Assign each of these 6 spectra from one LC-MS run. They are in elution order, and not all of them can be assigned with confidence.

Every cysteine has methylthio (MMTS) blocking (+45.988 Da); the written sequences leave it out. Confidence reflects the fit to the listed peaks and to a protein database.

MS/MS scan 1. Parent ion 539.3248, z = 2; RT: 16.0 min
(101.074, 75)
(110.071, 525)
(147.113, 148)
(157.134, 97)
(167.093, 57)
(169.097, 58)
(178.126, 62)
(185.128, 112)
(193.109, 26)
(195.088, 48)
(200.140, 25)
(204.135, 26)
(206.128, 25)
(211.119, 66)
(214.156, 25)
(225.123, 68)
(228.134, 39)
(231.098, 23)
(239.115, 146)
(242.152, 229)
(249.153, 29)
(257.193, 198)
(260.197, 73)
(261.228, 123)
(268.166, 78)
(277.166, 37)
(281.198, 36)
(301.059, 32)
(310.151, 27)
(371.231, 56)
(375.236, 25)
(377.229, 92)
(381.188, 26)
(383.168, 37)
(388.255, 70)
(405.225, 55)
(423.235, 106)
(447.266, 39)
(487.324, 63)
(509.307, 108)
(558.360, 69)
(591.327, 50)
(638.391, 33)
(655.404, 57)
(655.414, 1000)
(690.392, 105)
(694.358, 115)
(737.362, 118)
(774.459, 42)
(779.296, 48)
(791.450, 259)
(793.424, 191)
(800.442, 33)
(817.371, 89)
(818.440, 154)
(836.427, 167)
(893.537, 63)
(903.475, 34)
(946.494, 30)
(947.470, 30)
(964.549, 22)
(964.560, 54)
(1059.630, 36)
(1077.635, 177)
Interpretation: LATHPAVQLK (almost certain, 99%)
Elemental formula: C49H84N14O13
Peak annotations: y6 (655.41), Imm-H (110.07), internal-QL (242.15), prec (1077.64), y1 (147.11), internal-TH (239.12), b2 (185.13), internal-PAVQL (509.31), b4 (423.24), b7 (690.39), a2 (157.13), b3-H2O (268.17), y2 (260.20), y3 (388.26), y5 (558.36), internal-TH-CO (211.12), y4 (487.32), internal-PA (169.10), y3-NH3 (371.23), b4-H2O (405.23), y9 (964.56), b6 (591.33), internal-VQ (228.13), y8^2 (447.27), b8-H2O (800.44), y6-NH3 (638.39), internal-ATH (310.15), internal-QL-CO (214.16), internal-VQ-CO (200.14)

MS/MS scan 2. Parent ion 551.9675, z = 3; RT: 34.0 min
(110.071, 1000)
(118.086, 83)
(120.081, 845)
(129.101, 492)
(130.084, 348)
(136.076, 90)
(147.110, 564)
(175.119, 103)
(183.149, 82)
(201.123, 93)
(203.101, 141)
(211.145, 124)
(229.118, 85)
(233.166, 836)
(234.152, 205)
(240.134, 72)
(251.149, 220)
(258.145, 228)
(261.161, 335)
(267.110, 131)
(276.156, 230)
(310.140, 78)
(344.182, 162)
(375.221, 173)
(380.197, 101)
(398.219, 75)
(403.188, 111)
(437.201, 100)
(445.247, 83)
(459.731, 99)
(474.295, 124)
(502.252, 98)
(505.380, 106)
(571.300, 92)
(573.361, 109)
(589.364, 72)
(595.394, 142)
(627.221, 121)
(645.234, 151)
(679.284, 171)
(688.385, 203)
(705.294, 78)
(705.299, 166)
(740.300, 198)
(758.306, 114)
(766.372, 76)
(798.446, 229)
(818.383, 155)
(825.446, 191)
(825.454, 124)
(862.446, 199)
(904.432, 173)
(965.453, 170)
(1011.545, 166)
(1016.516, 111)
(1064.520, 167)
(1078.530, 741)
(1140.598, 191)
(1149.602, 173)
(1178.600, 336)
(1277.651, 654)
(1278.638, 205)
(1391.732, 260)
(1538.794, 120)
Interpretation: LFLHESVHDVVVEK as its M+3 isotope (almost certain, 99%)
Elemental formula: C76H119N19O22
Peak annotations: Imm-H (110.07), Imm-F (120.08), a2 (233.17), b9 (1078.53), y11 (1277.65), y1 (147.11), y1-H2O (129.10), y1-NH3 (130.08), b2 (261.16), y2 (276.16), y2-H2O (258.15), internal-LH (251.15), y6 (688.39), y7 (825.45), y10 (1140.60), y3 (375.22), y9 (1011.55), internal-HE (267.11), y4 (474.30), y5 (573.36), internal-VE-CO (201.12), internal-VE (229.12), internal-FLH (398.22)

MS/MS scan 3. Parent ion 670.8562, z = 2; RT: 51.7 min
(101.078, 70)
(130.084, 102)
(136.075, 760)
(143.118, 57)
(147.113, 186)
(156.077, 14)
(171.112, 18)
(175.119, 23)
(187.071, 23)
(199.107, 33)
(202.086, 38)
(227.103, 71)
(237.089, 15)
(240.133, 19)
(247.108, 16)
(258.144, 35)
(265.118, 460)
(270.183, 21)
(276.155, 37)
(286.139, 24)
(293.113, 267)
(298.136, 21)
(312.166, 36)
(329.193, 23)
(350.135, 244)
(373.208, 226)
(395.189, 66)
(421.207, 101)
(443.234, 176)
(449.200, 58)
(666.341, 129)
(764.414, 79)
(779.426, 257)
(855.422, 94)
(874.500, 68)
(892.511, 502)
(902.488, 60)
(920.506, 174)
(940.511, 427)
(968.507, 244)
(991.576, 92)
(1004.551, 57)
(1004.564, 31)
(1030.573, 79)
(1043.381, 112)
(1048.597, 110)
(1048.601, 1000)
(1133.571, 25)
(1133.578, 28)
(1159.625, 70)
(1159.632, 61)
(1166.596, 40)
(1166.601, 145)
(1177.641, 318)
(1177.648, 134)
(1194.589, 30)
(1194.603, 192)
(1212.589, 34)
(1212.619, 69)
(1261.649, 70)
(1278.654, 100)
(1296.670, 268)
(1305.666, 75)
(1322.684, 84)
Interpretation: unidentified

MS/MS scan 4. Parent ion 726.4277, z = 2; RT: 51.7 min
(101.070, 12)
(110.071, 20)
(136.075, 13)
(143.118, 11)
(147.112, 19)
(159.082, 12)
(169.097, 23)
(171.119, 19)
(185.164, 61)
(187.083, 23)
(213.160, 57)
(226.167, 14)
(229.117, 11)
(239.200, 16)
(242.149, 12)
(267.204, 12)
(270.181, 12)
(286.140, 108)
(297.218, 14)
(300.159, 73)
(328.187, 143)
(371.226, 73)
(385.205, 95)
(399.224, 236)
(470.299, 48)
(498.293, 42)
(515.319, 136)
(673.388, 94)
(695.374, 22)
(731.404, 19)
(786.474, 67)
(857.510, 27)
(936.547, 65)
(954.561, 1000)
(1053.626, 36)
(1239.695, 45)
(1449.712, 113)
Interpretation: VLDAVPAIGTPSALK (almost certain, 99%)
Elemental formula: C66H114N16O20
Peak annotations: y10 (954.56), b4 (399.22), b3 (328.19), y5 (515.32), internal-DAV (286.14), y7 (673.39), y8 (786.47), y10-H2O (936.55), a2 (185.16), b2 (213.16), a5 (470.30), y13 (1239.70), b5 (498.29), y11 (1053.63), y9 (857.51), internal-PA (169.10), y1 (147.11), internal-AIG (242.15), internal-LD (229.12)

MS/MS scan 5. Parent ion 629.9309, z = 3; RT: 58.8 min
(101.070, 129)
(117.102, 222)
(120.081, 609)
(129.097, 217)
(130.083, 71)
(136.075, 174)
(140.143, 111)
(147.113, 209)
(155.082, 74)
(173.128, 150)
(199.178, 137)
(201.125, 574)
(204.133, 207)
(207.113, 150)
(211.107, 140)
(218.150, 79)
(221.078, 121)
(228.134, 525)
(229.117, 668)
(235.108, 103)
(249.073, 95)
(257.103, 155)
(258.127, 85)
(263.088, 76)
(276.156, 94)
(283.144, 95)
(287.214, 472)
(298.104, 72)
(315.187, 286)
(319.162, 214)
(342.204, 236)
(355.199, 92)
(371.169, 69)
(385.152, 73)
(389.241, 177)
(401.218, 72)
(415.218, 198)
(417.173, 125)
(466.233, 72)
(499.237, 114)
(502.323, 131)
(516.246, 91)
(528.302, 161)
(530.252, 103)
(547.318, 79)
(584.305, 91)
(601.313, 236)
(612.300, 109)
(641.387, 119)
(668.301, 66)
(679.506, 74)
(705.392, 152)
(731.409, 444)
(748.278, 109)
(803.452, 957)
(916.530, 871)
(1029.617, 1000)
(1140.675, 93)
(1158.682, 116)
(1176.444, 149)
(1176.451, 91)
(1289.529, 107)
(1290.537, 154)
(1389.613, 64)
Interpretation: FSICVLGDQQHCDEAK as its M+3 isotope (more likely than not, 70%)
Peak annotations: Imm-F (120.08), y2-NH3 (201.13), y1 (147.11), y11 iso1 (1290.54), a2 (207.11), y10 (1176.44), Imm-Q (101.07), y6 (748.28), y11 (1289.53), b2 (235.11), y2 (218.15)

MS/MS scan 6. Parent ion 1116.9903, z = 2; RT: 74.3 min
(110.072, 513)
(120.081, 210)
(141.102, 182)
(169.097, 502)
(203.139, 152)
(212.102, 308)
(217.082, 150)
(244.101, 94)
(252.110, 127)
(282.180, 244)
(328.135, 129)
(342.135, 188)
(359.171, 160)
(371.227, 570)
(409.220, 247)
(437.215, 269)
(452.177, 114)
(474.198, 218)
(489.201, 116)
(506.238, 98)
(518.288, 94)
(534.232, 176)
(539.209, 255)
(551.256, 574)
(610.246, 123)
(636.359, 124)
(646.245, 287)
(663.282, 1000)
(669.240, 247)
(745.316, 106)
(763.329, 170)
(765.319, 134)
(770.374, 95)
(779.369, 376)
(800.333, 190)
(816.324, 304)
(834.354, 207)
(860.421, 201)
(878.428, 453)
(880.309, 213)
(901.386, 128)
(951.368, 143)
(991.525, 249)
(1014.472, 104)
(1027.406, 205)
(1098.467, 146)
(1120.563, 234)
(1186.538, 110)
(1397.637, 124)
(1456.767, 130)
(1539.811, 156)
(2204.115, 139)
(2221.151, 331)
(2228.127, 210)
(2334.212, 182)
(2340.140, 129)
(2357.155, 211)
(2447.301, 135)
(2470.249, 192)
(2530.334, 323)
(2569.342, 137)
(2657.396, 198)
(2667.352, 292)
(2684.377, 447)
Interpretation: SEVDQGFAPNPDDPEDFPALA as its M+2 isotope (highly likely, 85%)
Elemental formula: C98H139N23O37
Peak annotations: y4 (371.23), Imm-F (120.08), b8 (834.35), b7 (763.33), y2 (203.14), b2 (217.08), y13 (1397.64), y11 (1186.54), b7-H2O (745.32), y5 (518.29)

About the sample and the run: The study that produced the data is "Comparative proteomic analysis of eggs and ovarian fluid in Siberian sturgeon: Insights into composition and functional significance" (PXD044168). Origin (species): Acipenser baerii. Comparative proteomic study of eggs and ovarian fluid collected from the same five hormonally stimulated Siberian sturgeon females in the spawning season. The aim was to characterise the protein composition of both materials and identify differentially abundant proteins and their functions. The digest was prepared with trypsin. Measured on Orbitrap Exploris 480.